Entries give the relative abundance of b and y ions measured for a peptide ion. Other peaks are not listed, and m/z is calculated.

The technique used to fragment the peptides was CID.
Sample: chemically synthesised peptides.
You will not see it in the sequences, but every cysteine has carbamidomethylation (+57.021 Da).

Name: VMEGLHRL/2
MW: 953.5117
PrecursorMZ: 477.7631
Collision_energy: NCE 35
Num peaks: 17
231.116 28 b2
269.677 1 y4^2+
288.203 21 y2
298.187 4 y5^2+
360.159 9 b3
362.709 36 y6^2+
412.216 55 b7^2+
417.180 3 b4
425.262 45 y3
428.229 68 y7^2+
530.264 5 b5
538.346 11 y4
595.367 60 y5
667.323 10 b6
724.410 100 y6
823.424 1 b7
855.451 6 y7

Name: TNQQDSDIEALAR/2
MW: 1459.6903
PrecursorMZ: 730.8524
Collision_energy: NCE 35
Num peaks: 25
216.098 5 b2
246.156 35 y2
336.706 1 y6^2+
344.156 11 b3
359.240 31 y3
430.277 47 y4
437.735 10 y8^2+
472.215 17 b4
559.320 84 y5
587.242 22 b5
623.307 99 y11^2+
672.404 41 y6
674.274 7 b6
680.329 15 y12^2+
787.431 36 y7
789.301 12 b7
874.463 68 y8
902.385 17 b8
989.490 100 y9
1031.428 12 b9
1102.465 14 b10
1117.548 73 y10
1215.549 20 b11
1245.607 15 y11
1286.586 11 b12

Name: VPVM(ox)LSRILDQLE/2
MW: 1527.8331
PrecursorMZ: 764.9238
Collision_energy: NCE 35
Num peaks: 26
261.145 6 y2
296.197 1 b3
389.203 3 y3
443.232 2 b4
456.770 2 b8^2+
487.269 3 y8^2+
504.230 10 y4
513.312 2 b9^2+
556.316 3 b5
570.826 14 b10^2+
617.314 10 y5
634.855 100 b11^2+
643.348 3 b6
691.397 66 b12^2+
715.390 8 y12^2+
730.398 5 y6
799.449 8 b7
886.499 4 y7
912.534 14 b8
973.531 10 y8
1025.618 44 b9
1086.615 6 y9
1140.645 19 b10
1233.651 5 y10
1268.703 19 b11
1332.719 3 y11

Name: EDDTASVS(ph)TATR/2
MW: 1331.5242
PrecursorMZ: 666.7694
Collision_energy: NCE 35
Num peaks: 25
245.077 4 b2
276.167 8 y2
347.204 8 y3
357.663 1 y6^2+
360.104 4 b3
401.179 1 y7^2+
436.697 2 y8^2+
448.251 10 y4
461.151 9 b4
487.221 9 y9^2+
532.189 33 b5
544.735 6 y10^2+
602.248 36 y11^2+
615.250 100 y5
619.221 13 b6
714.318 24 y6
718.289 16 b7
801.350 78 y7
872.387 26 y8
885.287 1 b8
973.435 7 y9
1057.372 3 b10
1088.462 4 y10
1158.420 2 b11
1203.489 1 y11

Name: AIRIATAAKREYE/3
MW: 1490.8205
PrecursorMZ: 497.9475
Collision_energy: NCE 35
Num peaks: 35
148.060 7 y1
171.118 2 b3^2+
185.128 6 b2
227.660 2 b4^2+
263.179 2 b5^2+
298.637 2 y4^2+
311.124 21 y2
313.703 7 b6^2+
341.230 29 b3
349.221 4 b7^2+
362.685 20 y5^2+
384.740 6 b8^2+
398.203 48 y6^2+
433.722 56 y7^2+
440.166 100 y3
448.787 48 b9^2+
454.314 18 b4
484.246 20 y8^2+
519.764 8 y9^2+
525.351 31 b5
526.838 28 b10^2+
576.306 12 y10^2+
591.359 38 b11^2+
596.267 49 y4
626.398 40 b6
654.357 19 y11^2+
672.891 44 b12^2+
697.436 54 b7
710.899 9 y12^2+
724.362 57 y5
768.473 31 b8
795.400 47 y6
866.437 19 y7
896.568 2 b9
967.484 4 y8

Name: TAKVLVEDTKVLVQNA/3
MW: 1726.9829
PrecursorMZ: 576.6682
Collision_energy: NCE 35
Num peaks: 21
204.098 8 y2
332.156 13 y3
371.229 3 b7^2+
428.742 2 b8^2+
431.225 25 y4
479.266 4 b9^2+
513.340 4 b5
543.314 11 b10^2+
544.309 5 y5
558.798 3 y10^2+
592.848 14 b11^2+
612.408 7 b6
643.377 4 y6
649.390 65 b12^2+
698.924 51 b13^2+
741.451 4 b7
762.953 100 b14^2+
771.472 3 y7
819.975 40 b15^2+
856.477 3 b8
957.525 2 b9

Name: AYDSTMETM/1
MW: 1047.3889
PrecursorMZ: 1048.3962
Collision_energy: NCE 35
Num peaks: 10
350.135 4 b3
437.167 2 b4
511.189 6 y4
538.214 7 b5
612.237 5 y5
669.255 33 b6
699.269 5 y6
798.297 72 b7
814.296 6 y7
899.345 100 b8

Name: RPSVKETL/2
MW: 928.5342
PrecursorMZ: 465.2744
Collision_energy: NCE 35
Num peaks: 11
233.150 29 y2
254.161 12 b2
341.193 7 b3
349.203 17 b6^2+
399.727 100 b7^2+
440.262 33 b4
490.287 7 y4
568.357 50 b5
676.388 5 y6
697.399 52 b6
773.440 7 y7

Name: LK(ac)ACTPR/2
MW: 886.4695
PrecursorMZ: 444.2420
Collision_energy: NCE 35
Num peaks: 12
175.119 4 y1
267.129 6 y4^2+
272.172 8 y2
284.197 40 b2
355.234 14 b3
373.219 6 y3
387.700 18 y6^2+
515.265 2 b4
533.250 19 y4
604.287 100 y5
616.312 3 b5
774.393 2 y6

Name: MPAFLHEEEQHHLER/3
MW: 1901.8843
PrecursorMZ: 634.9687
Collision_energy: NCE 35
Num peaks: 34
229.101 2 b2
277.656 2 y4^2+
300.138 6 b3
304.162 2 y2
346.185 4 y5^2+
410.215 2 y6^2+
413.699 1 b7^2+
417.246 9 y3
447.206 4 b4
474.736 5 y7^2+
539.257 4 y8^2+
542.742 1 b9^2+
554.305 15 y4
560.290 9 b5
603.779 10 y9^2+
606.771 23 b10^2+
672.308 37 y10^2+
675.301 5 b11^2+
691.363 6 y5
697.349 4 b6
728.850 27 y11^2+
743.830 6 b12^2+
800.372 2 b13^2+
802.384 44 y12^2+
819.422 2 y6
826.392 2 b7
837.903 62 y13^2+
864.894 28 b14^2+
886.429 100 y14^2+
948.465 2 y7
955.434 2 b8
1077.507 2 y8
1084.477 5 b9
1212.535 1 b10